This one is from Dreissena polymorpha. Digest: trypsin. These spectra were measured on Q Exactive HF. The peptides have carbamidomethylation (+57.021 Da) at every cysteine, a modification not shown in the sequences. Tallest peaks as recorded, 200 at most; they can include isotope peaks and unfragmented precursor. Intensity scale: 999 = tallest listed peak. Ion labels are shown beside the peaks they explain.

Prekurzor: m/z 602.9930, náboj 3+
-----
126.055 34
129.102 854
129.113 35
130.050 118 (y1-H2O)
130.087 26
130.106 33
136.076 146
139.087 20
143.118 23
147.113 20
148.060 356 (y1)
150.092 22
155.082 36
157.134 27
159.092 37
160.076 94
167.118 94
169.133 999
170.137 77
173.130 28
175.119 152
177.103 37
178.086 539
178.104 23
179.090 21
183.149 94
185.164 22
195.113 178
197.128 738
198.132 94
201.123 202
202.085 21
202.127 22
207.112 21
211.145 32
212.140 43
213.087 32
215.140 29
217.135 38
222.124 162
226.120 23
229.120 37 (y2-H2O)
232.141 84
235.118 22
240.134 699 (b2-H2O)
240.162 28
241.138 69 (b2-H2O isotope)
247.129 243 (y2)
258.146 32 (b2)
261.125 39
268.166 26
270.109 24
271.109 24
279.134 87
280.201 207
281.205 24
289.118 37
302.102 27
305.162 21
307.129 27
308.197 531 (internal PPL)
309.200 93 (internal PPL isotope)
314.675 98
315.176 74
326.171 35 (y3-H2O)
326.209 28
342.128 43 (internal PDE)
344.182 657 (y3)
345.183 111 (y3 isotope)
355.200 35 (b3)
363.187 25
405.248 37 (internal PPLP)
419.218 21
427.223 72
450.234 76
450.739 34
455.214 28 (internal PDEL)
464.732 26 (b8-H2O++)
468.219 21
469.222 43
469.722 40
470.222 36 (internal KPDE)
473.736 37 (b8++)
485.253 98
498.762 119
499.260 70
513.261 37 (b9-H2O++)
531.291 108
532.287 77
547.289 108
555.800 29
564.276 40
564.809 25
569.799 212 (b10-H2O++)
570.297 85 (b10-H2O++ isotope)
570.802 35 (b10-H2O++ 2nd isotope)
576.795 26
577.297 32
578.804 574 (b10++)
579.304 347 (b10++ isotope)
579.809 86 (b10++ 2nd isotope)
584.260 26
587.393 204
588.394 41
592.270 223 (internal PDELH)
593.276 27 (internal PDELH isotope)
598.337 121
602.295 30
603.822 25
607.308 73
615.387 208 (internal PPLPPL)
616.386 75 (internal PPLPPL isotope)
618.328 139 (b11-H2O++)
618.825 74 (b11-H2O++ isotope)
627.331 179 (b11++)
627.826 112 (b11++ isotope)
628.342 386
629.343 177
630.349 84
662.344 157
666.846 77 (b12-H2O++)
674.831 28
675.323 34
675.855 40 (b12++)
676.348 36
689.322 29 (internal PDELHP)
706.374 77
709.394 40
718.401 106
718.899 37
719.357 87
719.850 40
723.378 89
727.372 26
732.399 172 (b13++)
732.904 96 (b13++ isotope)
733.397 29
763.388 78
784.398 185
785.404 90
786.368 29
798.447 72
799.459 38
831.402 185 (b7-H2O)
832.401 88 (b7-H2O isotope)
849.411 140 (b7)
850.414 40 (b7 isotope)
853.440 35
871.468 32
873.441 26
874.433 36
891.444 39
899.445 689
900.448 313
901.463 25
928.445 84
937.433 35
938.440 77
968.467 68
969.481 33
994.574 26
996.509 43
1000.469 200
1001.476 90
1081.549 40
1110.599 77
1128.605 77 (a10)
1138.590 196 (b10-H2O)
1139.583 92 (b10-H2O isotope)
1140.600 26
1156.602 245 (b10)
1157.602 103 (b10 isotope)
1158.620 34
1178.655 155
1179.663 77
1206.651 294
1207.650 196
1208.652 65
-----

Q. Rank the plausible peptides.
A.
1. EKPDELHPPLPPLPVE - 0.99

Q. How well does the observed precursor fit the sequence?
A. The mass error is +0.5 ppm, as the calculated m/z is 602.9927.

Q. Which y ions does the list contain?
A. y1, y2 and y3.

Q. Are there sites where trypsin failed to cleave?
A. No, none.

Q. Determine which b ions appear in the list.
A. b2, b3, b7, b8, b10, b11, b12 and b13.